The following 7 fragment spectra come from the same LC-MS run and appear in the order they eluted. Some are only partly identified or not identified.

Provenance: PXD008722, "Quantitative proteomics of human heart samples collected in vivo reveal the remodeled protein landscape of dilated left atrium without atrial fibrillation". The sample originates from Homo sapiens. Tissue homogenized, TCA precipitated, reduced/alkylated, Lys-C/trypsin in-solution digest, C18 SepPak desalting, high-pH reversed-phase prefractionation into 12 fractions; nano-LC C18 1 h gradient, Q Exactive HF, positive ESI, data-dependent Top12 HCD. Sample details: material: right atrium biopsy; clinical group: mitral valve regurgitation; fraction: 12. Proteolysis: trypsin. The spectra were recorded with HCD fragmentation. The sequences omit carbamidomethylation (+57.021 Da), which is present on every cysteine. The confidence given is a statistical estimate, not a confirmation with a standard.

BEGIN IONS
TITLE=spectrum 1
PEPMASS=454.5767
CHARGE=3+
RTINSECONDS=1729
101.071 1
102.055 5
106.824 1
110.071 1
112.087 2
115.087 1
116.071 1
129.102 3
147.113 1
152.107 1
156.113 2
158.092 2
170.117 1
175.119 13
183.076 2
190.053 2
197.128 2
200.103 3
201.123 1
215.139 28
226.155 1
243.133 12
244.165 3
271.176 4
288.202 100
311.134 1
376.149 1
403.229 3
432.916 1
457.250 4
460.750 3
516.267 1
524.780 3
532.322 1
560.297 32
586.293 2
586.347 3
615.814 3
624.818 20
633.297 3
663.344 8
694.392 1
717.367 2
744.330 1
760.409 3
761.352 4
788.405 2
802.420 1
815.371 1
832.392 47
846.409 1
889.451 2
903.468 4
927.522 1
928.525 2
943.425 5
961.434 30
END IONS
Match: LEAQTRP[+15.9949]FDIR
Assignment confidence: 75%
Not ruled out: none
Marked peaks: y2 = 288.20, y9^2 = 560.30, a2 = 215.14, y10^2 = 624.82, y1 = 175.12, b2 = 243.13, y5 = 663.34, Imm-E = 102.06, y2-NH3 = 271.18, internal-AQTR = 457.25, y7-NH3 = 903.47, y7^2 = 460.75, y10-H2O^2 = 615.81, internal-AQ = 200.10, y8^2 = 524.78, y3 = 403.23, y1-NH3 = 158.09, Imm-R-NH3 = 112.09, Imm-Q = 101.07, internal-P[+15.9949]FD = 376.15, y8-NH3^2 = 516.27, y6-NH3 = 802.42

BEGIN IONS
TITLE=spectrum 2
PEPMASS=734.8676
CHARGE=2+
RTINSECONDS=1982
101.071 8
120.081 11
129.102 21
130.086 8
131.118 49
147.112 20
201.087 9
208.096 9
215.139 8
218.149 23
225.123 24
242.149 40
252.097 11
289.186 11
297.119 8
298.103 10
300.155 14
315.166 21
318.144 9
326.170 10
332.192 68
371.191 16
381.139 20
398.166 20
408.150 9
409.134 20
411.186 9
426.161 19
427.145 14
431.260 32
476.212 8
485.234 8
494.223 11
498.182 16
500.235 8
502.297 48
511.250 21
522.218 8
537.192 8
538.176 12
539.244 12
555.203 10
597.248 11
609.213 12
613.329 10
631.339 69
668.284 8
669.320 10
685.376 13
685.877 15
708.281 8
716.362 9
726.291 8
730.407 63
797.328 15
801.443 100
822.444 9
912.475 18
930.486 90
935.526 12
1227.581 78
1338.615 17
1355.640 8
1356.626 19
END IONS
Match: LQD[-18.0106]AEEAVEAVNAK
Assignment confidence: 65%
Not ruled out: LQDAE[-18.0106]EAVEAVNAK, probability 25%
Same sequence; the site is what is uncertain.
Marked peaks under the best match: y8 = 801.44, y9 = 930.49, y12 = 1227.58, y6 = 631.34, y3 = 332.19, y7 = 730.41, y5 = 502.30, b2 = 242.15, y4 = 431.26, b2-NH3 = 225.12, y2 = 218.15, y1-H2O = 129.10, y3-NH3 = 315.17, a5 = 511.25, y1 = 147.11, internal-QD[-18.0106]AE = 426.16, y9-H2O = 912.48, y13-NH3 = 1338.62, internal-AVEA = 371.19, internal-D[-18.0106]AEE = 427.15, internal-EAV = 300.16, b5 = 539.24, y13-H2O^2 = 669.32, y6-H2O = 613.33, internal-D[-18.0106]AE = 298.10, internal-AE = 201.09, y13 = 1355.64, Imm-Q = 101.07, b6 = 668.28, b5-NH3 = 522.22, y1-NH3 = 130.09, internal-QD[-18.0106]A = 297.12

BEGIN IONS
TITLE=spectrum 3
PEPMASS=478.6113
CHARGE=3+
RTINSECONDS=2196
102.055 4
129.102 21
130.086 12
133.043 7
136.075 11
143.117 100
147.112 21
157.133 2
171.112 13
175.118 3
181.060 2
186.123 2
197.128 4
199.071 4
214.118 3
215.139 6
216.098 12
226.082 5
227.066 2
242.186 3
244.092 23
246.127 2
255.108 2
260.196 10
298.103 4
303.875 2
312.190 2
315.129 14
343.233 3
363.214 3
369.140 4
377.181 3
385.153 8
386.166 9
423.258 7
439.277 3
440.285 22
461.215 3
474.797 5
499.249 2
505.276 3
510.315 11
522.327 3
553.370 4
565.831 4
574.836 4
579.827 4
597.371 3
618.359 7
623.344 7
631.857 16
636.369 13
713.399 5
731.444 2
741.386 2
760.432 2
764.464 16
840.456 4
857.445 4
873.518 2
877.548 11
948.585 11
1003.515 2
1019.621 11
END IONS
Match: GLNEAAIKNVYLK with an M+1 precursor
Assignment confidence: 99%
Not ruled out: none
Bonds covered: 11 of 12
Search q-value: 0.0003
Marked peaks: a2 = 143.12, internal-NE = 244.09, y1-H2O = 129.10, y1 = 147.11, y6 = 764.46, y11^2 = 631.86, internal-NEA = 315.13, b2 = 171.11, y5 = 636.37, y1-NH3 = 130.09, internal-NE-CO = 216.10, y8 = 948.59, Imm-Y = 136.08, y9^2 = 510.32, y9 = 1019.62, y7 = 877.55, y2 = 260.20, internal-NEAA = 386.17, y11-NH3^2 = 623.34, y3 = 423.26, internal-NE-H2O = 226.08, y8^2 = 474.80, Imm-E = 102.06, y10-H2O^2 = 565.83, y10^2 = 574.84, internal-KNVY = 505.28, internal-NVY = 377.18, y4 = 522.33, y7^2 = 439.28, y2-H2O = 242.19, internal-NV = 214.12, internal-NV-CO = 186.12

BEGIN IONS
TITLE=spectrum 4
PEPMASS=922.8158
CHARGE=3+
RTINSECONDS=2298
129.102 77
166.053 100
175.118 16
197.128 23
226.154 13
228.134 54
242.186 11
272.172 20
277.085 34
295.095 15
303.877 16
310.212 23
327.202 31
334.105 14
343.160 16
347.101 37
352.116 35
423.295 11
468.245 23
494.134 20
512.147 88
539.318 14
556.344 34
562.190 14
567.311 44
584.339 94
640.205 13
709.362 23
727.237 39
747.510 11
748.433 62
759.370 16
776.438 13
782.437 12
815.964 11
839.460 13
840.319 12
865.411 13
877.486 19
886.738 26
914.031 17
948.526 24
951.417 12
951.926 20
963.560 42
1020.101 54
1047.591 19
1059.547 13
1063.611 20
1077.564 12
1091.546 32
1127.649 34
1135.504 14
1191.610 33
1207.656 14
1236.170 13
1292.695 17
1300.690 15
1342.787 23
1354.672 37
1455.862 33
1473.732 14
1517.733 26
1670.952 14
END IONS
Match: KIENVPTGPNNKPKLPVVISQCGEM[+15.9949] with an M+1 precursor
Assignment confidence: 99%
Not ruled out: none
Bonds covered: 14 of 24
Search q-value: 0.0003
Marked peaks: y1 = 166.05, b5 = 584.34, y4 = 512.15, b19^2 = 1020.10, b5-NH3 = 567.31, b18^2 = 963.56, y6 = 727.24, internal-CGE = 347.10, y3 = 352.12, y2-H2O = 277.09, a5 = 556.34, b21^2 = 1127.65, y20^2 = 1091.55, b4-NH3 = 468.25, internal-LPV = 310.21, internal-VP = 197.13, y4-H2O = 494.13, b20^2 = 1063.61, b17^2 = 914.03, b12 = 1292.70, internal-ENV = 343.16, y2 = 295.10, b24^2 = 1300.69, y13 = 1473.73, y3-H2O = 334.11, b22^2 = 1207.66, y10 = 1135.50, b23^2 = 1236.17, b8 = 839.46, y20-CH4SO^2 = 1059.55, internal-KP = 226.15, y5 = 640.21, b7 = 782.44, y7 = 840.32, b2 = 242.19, b15^2 = 815.96

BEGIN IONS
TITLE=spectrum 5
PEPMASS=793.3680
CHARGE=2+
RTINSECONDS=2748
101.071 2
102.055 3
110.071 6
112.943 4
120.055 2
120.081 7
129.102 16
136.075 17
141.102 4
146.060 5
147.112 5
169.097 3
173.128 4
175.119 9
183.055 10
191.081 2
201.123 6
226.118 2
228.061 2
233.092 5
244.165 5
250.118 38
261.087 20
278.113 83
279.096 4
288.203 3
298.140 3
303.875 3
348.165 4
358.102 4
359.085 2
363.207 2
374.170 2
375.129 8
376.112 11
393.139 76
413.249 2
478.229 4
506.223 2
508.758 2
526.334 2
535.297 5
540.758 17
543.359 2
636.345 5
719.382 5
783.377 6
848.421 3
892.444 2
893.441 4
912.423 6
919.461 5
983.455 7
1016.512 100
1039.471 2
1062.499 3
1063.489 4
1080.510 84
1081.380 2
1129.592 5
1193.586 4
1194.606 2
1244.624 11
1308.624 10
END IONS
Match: NYDIPAEM[+15.9949]TGLW[+3.9949]R
Assignment confidence: 90%
Not ruled out: none
Bonds covered: 9 of 12
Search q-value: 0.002
Marked peaks: y9-CH4SO = 1016.51, y9 = 1080.51, b2 = 278.11, b3 = 393.14, a2 = 250.12, b2-NH3 = 261.09, Imm-Y = 136.08, y9^2 = 540.76, y11-CH4SO = 1244.62, b3-NH3 = 376.11, y11 = 1308.62, y1 = 175.12, b3-H2O = 375.13, y8 = 983.46, y6 = 783.38, y7 = 912.42, y6-CH4SO = 719.38, y8-CH4SO = 919.46, y5 = 636.35, y10-CH4SO = 1129.59, y4 = 535.30, y10 = 1193.59, internal-YD = 279.10, a4 = 478.23, internal-PA-CO = 141.10, y2-NH3 = 348.17, y9-NH3 = 1063.49, y7-CH4SO = 848.42, y9-H2O = 1062.50, internal-PA = 169.10, Imm-E = 102.06, internal-PAE = 298.14, y9-CH4SO^2 = 508.76, b4 = 506.22

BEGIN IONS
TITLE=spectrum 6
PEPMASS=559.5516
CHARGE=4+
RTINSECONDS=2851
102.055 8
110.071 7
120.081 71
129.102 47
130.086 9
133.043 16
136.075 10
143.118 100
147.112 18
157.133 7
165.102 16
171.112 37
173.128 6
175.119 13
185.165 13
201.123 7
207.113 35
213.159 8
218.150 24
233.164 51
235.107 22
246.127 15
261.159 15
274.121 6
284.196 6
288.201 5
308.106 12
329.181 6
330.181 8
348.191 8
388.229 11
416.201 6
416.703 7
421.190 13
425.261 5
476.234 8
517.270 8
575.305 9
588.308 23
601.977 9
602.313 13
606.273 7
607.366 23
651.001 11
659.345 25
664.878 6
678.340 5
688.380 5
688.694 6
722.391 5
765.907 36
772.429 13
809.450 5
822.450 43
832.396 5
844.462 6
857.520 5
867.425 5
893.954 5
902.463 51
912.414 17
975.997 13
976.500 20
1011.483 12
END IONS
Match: AVLFCLSDDKRQIIVEEAK with an M+1 precursor
Assignment confidence: 99%
Not ruled out: none
Bonds covered: 13 of 18
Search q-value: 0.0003
Marked peaks: a2 = 143.12, Imm-F = 120.08, y15^2 = 902.46, internal-LF-CO = 233.16, y1-H2O = 129.10, y14^2 = 822.45, b2 = 171.11, y13^2 = 765.91, y2 = 218.15, y10^2 = 607.37, y16^2 13C = 976.50, y1 = 147.11, Imm-C(cam) = 133.04, internal-CL-CO = 246.13, internal-LF = 261.16, y16^2 = 976.00, y15^3 13C = 602.31, internal-LFC = 421.19, internal-VL-CO = 185.17, internal-FC = 308.11, y16^3 = 651.00, y15^3 = 601.98, y5 = 575.31, y1-NH3 = 130.09, internal-VL = 213.16, y4 = 476.23, Imm-E = 102.06, y2-NH3 = 201.12, y3-H2O = 329.18, y11^2 = 664.88, y17^3 = 688.69, internal-CL = 274.12, b3 = 284.20, y15-NH3^2 = 893.95, y6 = 688.38, y12^2 = 722.39

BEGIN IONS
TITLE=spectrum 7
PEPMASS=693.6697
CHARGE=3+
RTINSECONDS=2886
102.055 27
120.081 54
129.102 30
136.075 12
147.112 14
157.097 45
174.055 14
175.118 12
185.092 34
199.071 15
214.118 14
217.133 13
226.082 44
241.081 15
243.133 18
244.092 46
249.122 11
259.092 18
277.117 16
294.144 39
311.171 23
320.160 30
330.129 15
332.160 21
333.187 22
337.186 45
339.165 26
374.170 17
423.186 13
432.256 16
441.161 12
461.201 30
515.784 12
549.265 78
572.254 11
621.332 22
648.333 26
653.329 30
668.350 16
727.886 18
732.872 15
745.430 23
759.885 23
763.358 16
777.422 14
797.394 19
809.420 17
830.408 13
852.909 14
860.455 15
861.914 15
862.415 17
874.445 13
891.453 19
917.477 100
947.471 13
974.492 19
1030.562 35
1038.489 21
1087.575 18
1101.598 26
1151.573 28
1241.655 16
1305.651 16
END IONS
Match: ENLEEEAIIM[+15.9949]KDVPDW[+3.9949]K
Assignment confidence: 90%
Not ruled out: none
Bonds covered: 13 of 16
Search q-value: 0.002
Marked peaks: y4 = 549.27, b2 = 244.09, y2 = 337.19, b2-H2O = 226.08, y1-H2O = 129.10, y2-NH3 = 320.16, y9 = 1151.57, a1 = 102.06, y5 = 648.33, b3-H2O = 339.17, y8 = 1038.49, y7 = 891.45, y13^2 = 797.39, y8-CH4SO = 974.49, y9-CH4SO = 1087.58, y14^2 13C = 862.42, y6 = 763.36, y11^2 = 668.35, internal-EEA = 330.13, y12^2 = 732.87, y14^2 = 861.91, y1 = 147.11, y14-H2O^2 = 852.91